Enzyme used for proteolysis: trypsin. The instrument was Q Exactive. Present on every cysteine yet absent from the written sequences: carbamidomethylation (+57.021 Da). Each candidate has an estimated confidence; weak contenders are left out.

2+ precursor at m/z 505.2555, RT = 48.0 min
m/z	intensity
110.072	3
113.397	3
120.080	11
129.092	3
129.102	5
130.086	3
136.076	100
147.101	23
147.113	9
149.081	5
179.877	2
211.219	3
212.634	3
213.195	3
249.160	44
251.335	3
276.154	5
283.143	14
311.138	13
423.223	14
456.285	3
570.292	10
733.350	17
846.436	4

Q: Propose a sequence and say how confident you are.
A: YLYFFEK (99%)

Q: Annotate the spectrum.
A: {"immonium Y": 136.076, "a2": 249.160, "y5": 733.350, "YF-CO internal": 283.143, "y3": 423.223, "YF internal": 311.138, "immonium F": 120.080, "y4": 570.292, "y1": 147.113, "y1-H2O": 129.102, "y2": 276.154, "y6": 846.436, "y1-NH3": 130.086}

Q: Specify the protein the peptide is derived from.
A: Os03g0801600 protein (Os03g0801600, A0A0P0W4D5), residues 792 to 798 (other genes whose proteins hold it: 1).